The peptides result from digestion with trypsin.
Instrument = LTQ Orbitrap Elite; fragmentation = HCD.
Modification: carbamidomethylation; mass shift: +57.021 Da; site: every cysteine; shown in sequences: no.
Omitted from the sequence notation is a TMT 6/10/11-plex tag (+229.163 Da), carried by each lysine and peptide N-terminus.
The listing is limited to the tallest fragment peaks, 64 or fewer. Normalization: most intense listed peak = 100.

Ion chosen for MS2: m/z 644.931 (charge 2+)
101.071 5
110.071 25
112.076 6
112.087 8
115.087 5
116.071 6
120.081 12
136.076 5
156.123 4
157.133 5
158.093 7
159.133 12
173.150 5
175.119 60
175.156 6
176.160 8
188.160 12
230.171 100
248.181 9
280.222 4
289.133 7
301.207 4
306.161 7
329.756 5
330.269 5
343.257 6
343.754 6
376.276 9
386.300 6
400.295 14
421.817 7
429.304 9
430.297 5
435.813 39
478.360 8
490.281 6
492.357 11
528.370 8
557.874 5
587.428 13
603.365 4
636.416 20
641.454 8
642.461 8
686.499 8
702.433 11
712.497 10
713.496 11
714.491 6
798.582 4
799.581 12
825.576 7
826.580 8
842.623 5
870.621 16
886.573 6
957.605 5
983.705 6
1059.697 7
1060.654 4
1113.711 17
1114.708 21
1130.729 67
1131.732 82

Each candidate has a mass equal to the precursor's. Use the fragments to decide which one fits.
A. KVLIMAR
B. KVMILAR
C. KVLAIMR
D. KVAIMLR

C
Matching the b and y ions to the spectrum gives 8 for A, 6 for B, 13 for C and 8 for D.

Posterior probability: 99%
Interpreted peaks:
- y1, 175.12
- y2, 306.16
- y4, 490.28
- y5, 603.37
- y6, 702.43
- b1, 587.43
- b2, 686.50
- b3, 799.58
- b4, 870.62
- b4++, 435.81
- b5, 983.71
- b5++, 492.36
- b6++, 557.87
- y1-NH3, 158.09
- y2-NH3, 289.13
- a4, 842.62
- precursor-NH3++, 636.42
- imm. R-NH3, 112.09
- cleaved tag, 230.17